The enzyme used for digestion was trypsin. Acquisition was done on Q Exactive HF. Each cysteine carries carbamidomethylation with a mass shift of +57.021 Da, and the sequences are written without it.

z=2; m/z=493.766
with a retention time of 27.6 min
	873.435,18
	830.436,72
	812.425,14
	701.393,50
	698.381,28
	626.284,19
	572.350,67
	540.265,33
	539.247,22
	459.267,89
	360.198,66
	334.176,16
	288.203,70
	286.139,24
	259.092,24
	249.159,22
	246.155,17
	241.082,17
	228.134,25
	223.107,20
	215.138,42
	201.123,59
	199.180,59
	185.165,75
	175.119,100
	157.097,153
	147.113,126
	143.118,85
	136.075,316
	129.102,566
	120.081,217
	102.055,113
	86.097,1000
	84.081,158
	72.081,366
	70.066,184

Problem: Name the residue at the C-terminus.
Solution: That is arginine (R).

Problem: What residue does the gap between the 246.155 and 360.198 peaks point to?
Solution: Subtraction gives 114.043, which matches the residue mass of asparagine (N) (114.043).

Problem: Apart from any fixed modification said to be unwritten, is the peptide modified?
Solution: No, none.

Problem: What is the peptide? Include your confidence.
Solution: GVEELVNAR (very strong)

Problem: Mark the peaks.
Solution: immonium L/I = 86.097 | a2 = 129.102 | immonium V = 72.081 | b2 = 157.097 | immonium E = 102.055 | y1 = 175.119 | y4 = 459.267 | y7 = 830.436 | y5 = 572.350 | y3 = 360.198 | y6 = 701.393 | b3 = 286.139 | int EE = 259.092 | int EE-H2O = 241.082 | y2 = 246.155

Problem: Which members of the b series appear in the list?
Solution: b2 and b3.

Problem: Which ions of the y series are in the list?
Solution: y1, y2, y3, y4, y5, y6 and y7.